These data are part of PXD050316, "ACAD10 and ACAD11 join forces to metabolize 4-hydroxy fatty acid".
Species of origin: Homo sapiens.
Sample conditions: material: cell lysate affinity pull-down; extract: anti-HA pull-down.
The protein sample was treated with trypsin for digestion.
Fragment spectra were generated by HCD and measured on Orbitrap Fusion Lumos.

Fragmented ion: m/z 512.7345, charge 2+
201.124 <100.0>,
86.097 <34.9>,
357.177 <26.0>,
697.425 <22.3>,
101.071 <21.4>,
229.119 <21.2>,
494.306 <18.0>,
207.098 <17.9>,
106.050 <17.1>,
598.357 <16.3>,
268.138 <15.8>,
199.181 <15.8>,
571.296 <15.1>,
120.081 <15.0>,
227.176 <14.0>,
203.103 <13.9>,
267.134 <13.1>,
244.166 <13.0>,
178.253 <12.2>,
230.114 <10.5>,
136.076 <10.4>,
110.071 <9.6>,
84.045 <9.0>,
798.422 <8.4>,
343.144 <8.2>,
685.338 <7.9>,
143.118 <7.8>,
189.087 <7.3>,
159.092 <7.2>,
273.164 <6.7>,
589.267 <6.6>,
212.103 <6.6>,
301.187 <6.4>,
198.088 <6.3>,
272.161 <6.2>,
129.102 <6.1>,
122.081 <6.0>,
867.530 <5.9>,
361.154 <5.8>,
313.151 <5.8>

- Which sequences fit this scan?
  DIQMTQTTS
Confidence in the match: near certain
Could also be: none

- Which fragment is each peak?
  imm. Q-NH3 (84.045), imm. L/I (86.097), imm. Q (101.071), y1 (106.050), y2-H2O (189.087), a2 (201.124), y2 (207.098), b2 (229.119), internal QMT-H2O (343.144), b3 (357.177), internal QMT (361.154), b5 (589.267)

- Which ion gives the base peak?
  m/z 201.124 is labelled a2, which refers to the first 2 residues (DI), charge 1+, minus CO.